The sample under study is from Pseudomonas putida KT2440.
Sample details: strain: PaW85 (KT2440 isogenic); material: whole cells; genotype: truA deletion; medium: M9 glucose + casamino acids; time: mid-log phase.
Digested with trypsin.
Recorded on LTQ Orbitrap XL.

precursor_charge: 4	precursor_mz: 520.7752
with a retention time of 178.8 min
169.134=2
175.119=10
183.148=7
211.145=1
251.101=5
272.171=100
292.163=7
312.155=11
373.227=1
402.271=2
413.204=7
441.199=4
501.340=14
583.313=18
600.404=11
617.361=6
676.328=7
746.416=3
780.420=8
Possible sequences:
  MKLPIYLDYSATTPVDPR 90%
PTMs: none
Monoisotopic mass: 2079.0711 Da
Error: +0.3 ppm
Backbone bonds with an ion: 5 of 17
Protein match: Cysteine desulfurase IscS (iscS, Q88PK8)
Position in protein: 1-18
Organism: Pseudomonas putida
Peak assignments: 175.119 [y1]; 183.148 [internal LP-CO]; 211.145 [internal LP]; 251.101 [internal YS]; 272.171 [y2]; 292.163 [y5++]; 312.155 [internal PVD]; 373.227 [b3]; 413.204 [internal TPVD]; 583.313 [y5]; 746.416 [b6]